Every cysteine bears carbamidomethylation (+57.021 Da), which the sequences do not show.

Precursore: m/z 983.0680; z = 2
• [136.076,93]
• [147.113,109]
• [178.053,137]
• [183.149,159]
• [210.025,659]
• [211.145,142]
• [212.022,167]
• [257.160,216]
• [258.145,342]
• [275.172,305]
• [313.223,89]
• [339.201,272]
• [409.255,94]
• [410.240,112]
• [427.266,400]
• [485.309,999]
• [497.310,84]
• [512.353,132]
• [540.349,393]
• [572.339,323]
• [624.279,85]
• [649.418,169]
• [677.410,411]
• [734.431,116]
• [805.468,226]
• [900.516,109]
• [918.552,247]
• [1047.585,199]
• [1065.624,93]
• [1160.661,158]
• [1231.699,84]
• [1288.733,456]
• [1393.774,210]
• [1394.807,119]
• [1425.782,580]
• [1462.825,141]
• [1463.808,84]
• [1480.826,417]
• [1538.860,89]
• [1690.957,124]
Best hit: ALKNIHGAIFTNLSPIQK 99%
Mods: none
Mass error: +0.4 ppm
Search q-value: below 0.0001
Protein match: Uncharacterized protein (LtaPh_2005600, A0A640KEI6)
Protein positions: 95-112
Taxon: Leishmania tarentolae
Measured neutral mass: 1964.121 Da
Peak assignments: 147.113 (y1), 275.172 (y2), 485.309 (y4), 572.339 (y5), 900.516 (y8), 1047.585 (y9), 1160.661 (y10), 1231.699 (y11), 1288.733 (y12), 1425.782 (y13), 1538.860 (y14), 313.223 (b3), 427.266 (b4), 540.349 (b5), 677.410 (b6), 734.431 (b7), 805.468 (b8), 918.552 (b9), 1065.624 (b10), 1480.826 (b14), 1690.957 (b16), 257.160 (y2-H2O), 258.145 (y2-NH3), 409.255 (b4-H2O), 410.240 (b4-NH3), 1462.825 (b14-H2O), 1463.808 (b14-NH3), 512.353 (a5), 649.418 (a6), 183.149 (internal-PI-CO), 211.145 (internal-PI), 339.201 (internal-PIQ)

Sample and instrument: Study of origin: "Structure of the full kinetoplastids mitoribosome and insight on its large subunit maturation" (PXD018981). Species in the dataset: Leishmania tarentolae and Trypanosoma cruzi cruzi. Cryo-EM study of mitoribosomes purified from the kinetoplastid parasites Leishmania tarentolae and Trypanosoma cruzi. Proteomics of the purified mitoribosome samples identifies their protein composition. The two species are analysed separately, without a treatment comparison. Proteins precipitated in cold ammonium acetate/methanol, digested with trypsin, analysed by nanoLC-MS/MS on a Q Exactive Plus with EASY-nanoLC 1000, label-free. The peptides result from digestion with trypsin. Precursors were fragmented using HCD.